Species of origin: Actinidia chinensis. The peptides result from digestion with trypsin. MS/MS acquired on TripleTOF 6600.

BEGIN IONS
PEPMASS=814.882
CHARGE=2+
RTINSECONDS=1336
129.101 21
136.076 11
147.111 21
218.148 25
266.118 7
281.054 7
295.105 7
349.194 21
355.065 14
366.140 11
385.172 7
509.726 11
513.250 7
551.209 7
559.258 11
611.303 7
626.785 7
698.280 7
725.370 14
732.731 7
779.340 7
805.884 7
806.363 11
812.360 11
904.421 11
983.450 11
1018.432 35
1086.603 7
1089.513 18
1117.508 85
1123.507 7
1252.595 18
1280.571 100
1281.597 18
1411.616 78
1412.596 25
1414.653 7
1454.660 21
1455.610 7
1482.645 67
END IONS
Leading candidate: [Acetyl]-ATSTSREENVYMAK
Est. probability: 99%
Alternative assignments: none
PTMs: acetylation on the N-terminus
Formula: C67H109N19O26S
Calculated mass: 1627.7512 Da
Bonds covered: 8 of 13
Taxon: Actinidia chinensis
Measured neutral mass: 1627.749 Da
Interpreted peaks:
ion	m/z
y1 +K	147.11
y2 +A	218.15
y3 +M	349.19
y6 +NVY	725.37
y8 +EE	983.45
y12	1414.65
b9	1018.43
b9(2+)	509.73
b10 +V	1117.51
b10(2+)	559.26
b11 +Y	1280.57
b12 +M	1411.62
b13 +A	1482.65
y1-H2O	129.10
b4-H2O	385.17
a10	1089.51
a13	1454.66
precursor-H2O(2+)	805.88
precursor-NH3(2+)	806.36
Y immonium	136.08